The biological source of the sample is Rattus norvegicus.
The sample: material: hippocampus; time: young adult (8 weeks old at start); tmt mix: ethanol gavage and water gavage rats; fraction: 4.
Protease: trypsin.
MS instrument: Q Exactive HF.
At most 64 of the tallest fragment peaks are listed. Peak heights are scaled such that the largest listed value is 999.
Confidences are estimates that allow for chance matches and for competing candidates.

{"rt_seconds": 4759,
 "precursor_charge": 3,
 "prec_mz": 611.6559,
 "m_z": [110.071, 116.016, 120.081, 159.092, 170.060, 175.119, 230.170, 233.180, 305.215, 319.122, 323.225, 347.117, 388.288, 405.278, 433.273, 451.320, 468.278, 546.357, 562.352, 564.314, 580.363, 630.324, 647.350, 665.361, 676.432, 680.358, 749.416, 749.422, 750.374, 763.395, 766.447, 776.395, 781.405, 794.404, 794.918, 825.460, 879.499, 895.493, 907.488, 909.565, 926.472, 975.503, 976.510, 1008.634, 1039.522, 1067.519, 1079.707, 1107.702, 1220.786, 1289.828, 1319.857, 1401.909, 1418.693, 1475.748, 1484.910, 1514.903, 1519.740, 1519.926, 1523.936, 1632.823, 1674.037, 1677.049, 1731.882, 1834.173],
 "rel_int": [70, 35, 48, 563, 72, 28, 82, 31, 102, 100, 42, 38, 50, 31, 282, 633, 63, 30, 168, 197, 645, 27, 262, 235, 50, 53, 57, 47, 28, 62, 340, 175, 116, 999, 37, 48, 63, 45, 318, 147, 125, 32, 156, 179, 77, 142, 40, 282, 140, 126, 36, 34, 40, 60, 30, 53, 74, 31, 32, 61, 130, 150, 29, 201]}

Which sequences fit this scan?
(tmtpro)-QMTELC(cam)WEK(tmtpro) 0.99

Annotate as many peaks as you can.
{"y1": 451.320, "y2": 580.363, "y3": 766.447, "y4": 926.472, "b1": 433.273, "b2": 564.314, "b3": 665.361, "b4": 794.404, "b5": 907.488, "b6": 1067.519, "y2-H2O": 562.352, "y3-NH3": 749.416, "b3-H2O": 647.350, "b4-H2O": 776.395, "a1": 405.278, "a5": 879.499, "a6": 1039.522, "int C(cam)W-CO": 319.122, "int C(cam)W": 347.117, "imm W": 159.092, "cleaved tag": 305.215}

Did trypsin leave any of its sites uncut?
The peptide contains none.

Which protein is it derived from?
Mitochondrial import inner membrane translocase subunit Tim8 A (Timm8a, Q9WVA1), residues 38 to 46.

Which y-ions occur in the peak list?
y1, y2, y3 and y4.